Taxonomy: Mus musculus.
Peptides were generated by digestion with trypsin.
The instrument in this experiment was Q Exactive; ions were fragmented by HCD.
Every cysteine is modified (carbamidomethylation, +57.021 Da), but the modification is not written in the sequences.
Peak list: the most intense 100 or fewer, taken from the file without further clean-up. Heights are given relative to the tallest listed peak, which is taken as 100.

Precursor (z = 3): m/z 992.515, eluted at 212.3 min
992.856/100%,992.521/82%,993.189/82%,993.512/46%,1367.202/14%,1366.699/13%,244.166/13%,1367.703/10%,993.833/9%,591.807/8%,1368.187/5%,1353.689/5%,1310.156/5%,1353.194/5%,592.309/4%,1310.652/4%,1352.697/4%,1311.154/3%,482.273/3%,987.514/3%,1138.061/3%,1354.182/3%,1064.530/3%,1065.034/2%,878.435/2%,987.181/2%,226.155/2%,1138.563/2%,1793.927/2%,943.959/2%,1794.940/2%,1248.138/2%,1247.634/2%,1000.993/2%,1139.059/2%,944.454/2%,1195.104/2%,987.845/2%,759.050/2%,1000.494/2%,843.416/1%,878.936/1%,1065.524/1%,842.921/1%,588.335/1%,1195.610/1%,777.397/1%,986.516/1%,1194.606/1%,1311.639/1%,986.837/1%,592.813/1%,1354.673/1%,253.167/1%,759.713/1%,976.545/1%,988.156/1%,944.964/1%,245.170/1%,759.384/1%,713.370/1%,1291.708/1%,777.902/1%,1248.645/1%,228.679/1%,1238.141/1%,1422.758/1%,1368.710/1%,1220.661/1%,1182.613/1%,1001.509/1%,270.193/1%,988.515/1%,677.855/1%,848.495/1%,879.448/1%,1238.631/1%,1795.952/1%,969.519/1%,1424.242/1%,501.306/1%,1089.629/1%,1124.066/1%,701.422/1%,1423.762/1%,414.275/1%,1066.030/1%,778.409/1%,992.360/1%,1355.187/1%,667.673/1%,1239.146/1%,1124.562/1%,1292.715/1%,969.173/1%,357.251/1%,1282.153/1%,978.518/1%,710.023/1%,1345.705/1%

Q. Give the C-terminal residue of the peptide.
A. That is lysine (K).

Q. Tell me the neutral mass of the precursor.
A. The m/z less the proton mass (1.00728), all multiplied by 3, is 2974.523 Da.

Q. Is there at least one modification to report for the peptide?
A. None to report.

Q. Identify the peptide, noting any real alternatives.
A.
- LRPDRVAMQDATAQMAMLQFISSGLPK	confident

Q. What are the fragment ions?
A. y2-H2O at 226.155, y2 at 244.166, y2 M+1 at 245.170, b2-NH3 at 253.167, b2 at 270.193, y3 at 357.251, y4 at 414.275, b4 at 482.273, y5 at 501.306, y6 at 588.335, b10++ at 591.807, b10++ M+1 at 592.309, b10++ M+2 at 592.813, b12++ at 677.855, y7 at 701.422, b13++ at 713.370, b14++ at 777.397, b14++ M+1 at 777.902, b14++ M+2 at 778.409, b15++ at 842.921, b15++ M+1 at 843.416, y8 at 848.495, b16++ at 878.435, b16++ M+1 at 878.936, b17++ at 943.959, b17++ M+1 at 944.454, y9 at 976.545, p-H2O+++ at 986.516, p-NH3+++ at 986.837, p+++ at 992.521, p+++ M+1 at 992.856, p+++ M+2 at 993.189, b18++ at 1000.494, b18++ M+1 at 1000.993, b19++ at 1064.530, b19++ M+1 at 1065.034, y10 at 1089.629, b20++ at 1138.061, b20++ M+1 at 1138.563, b20++ M+2 at 1139.059, b10 at 1182.613, b21++ at 1194.606, b21++ M+1 at 1195.104, b21++ M+2 at 1195.610, y11 at 1220.661, b22++ at 1238.141, y23++ at 1247.634, y23++ M+1 at 1248.138, y23++ M+2 at 1248.645, y12 at 1291.708, y12 M+1 at 1292.715, b24++ at 1310.156, b24++ M+1 at 1310.652, b24++ M+2 at 1311.154, b25++ at 1366.699, b25++ M+1 at 1367.202, b25++ M+2 at 1367.703, y13 at 1422.758, y13 M+1 at 1423.762, y17 at 1793.927, y17 M+1 at 1794.940, y17 M+2 at 1795.952